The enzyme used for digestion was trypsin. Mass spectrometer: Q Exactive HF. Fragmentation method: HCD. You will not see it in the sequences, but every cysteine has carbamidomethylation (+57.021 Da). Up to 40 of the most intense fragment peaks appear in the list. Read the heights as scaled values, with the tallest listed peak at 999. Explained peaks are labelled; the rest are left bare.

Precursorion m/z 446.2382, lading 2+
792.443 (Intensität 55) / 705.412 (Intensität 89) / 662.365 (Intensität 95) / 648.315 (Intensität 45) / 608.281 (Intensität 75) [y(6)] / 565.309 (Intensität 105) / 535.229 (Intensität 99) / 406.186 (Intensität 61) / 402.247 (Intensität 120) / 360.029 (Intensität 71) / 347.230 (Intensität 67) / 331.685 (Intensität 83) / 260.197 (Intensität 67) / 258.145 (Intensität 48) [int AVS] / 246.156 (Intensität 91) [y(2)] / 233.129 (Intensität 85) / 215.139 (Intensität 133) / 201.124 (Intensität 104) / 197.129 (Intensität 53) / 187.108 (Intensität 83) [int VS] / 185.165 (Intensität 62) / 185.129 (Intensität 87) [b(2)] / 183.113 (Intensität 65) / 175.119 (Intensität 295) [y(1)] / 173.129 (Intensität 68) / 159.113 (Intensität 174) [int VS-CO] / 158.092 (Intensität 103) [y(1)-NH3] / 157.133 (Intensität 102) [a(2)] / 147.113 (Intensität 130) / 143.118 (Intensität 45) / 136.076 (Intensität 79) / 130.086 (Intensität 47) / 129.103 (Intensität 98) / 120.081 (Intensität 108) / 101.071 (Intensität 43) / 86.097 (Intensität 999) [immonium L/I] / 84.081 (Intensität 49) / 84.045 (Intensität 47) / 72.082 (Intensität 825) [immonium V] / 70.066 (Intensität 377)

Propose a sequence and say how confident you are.
LAVSSMGAR
Estimated confidence: 98%

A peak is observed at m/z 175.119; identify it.
m/z 175.119 is due to y(1), that is, the last residue (R), charge 1+.

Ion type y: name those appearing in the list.
y1, y2 and y6.

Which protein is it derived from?
protein-tyrosine-phosphatase (PTPN9, A0ABI7ZW04), residues 544 to 552.